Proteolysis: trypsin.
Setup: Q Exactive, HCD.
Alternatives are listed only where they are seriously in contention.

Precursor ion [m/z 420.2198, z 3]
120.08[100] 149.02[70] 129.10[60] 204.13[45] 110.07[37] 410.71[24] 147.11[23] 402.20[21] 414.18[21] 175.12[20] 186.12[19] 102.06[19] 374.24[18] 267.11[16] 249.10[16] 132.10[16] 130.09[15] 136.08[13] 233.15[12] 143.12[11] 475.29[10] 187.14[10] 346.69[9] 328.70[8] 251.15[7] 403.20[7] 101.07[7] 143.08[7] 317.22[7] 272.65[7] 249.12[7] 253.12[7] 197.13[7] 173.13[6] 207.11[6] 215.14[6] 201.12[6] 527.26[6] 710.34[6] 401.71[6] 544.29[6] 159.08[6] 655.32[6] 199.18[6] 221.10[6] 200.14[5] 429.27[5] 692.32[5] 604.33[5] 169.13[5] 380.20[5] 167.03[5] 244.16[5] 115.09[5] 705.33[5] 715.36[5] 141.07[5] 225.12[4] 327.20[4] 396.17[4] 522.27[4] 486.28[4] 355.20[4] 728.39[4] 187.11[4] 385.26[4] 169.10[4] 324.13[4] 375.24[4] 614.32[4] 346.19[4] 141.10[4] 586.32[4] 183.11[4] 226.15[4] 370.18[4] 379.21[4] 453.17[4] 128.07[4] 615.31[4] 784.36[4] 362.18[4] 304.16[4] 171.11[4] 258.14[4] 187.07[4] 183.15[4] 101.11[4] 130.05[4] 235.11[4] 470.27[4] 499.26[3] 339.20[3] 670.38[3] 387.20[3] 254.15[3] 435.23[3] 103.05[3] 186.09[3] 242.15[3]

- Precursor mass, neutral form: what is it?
  1257.638 Da; that is (m/z − 1.00728) times 3.

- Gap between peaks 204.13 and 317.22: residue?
  For a gap of 113.09, the match is leucine or isoleucine (L/I), with residue mass 113.08.

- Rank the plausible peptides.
  FEHLQETGIGK
Confidence: confident
Competing matches: -

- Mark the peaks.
  101.07 (Q immonium), 101.11 (K immonium), 102.06 (E immonium), 110.07 (H immonium), 120.08 (F immonium), 129.10 (y1-H2O), 130.09 (y1-NH3), 147.11 (y1), 186.12 (y2-H2O), 187.11 (y2-NH3), 204.13 (y2), 249.12 (a2), 317.22 (y3), 362.18 (int EHL-H2O), 374.24 (y4), 379.21 (int HLQ), 380.20 (int EHL), 396.17 (b3-H2O), 414.18 (b3), 475.29 (y5), 499.26 (a4), 527.26 (b4), 586.32 (y6-H2O), 604.33 (y6), 655.32 (b5), 715.36 (y7-NH3), 784.36 (b6)